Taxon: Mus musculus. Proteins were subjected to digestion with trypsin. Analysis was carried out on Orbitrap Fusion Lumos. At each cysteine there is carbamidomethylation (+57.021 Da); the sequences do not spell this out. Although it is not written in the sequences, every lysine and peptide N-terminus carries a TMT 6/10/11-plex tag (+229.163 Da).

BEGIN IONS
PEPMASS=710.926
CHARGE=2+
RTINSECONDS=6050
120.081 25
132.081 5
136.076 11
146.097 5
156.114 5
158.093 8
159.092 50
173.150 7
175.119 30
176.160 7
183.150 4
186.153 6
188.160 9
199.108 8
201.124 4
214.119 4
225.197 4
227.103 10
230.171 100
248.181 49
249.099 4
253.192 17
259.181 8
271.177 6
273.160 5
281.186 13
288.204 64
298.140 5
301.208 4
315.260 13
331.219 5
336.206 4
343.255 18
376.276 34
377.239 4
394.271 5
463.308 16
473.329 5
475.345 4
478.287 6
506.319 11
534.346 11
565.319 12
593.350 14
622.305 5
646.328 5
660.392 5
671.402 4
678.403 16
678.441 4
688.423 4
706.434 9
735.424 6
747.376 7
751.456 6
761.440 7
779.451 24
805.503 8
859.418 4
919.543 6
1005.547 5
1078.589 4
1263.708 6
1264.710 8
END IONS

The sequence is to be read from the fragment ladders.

Since the precursor at m/z 710.926 has charge 2+, its neutral mass is 1419.837 Da.

From the C-terminus, the y series, with water plus one proton (19.018) as its origin:
y1 175.119: +156.101 = R
y2 288.204: +113.085 = L/I
y? 1078.589: +790.385 = an unassigned stretch
Mass difference, last y ion to MH+: 342.26 = L/I with the terminal +229.16

b ions, from the N-terminus, starting at a proton (1.007):
b1 343.255: +342.248 = L/I with the terminal +229.16
b2 506.319: +163.064 = Y
b3 593.350: +87.031 = S
b4 706.434: +113.084 = L/I
b5 805.503: +99.069 = V
b6 919.543: +114.040 = N

b 919.543 plus y 288.204 differs from the neutral mass plus two protons by 214.11 = possibly D + V

Reading, N- to C-terminus: LYSLVN(214.11 Da)LR (unresolved stretches are given as masses). I and L are not distinguished.

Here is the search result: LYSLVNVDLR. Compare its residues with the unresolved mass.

The gap of 214.11 is VD, calculated 214.095.
Its calculated mass is 1419.829 Da, and the precursor gives 1419.837.

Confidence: 0.99
Fragment matches:
ion	m/z
imm Y	136.076
y1-17	158.093
y1	175.119
cleaved tag	230.171
y2-17	271.177
y2	288.204
a1	315.260
b1	343.255
b2	506.319
b3	593.350
a4	678.441
b4-18	688.423
b4	706.434
b5	805.503
b6	919.543
y9	1078.589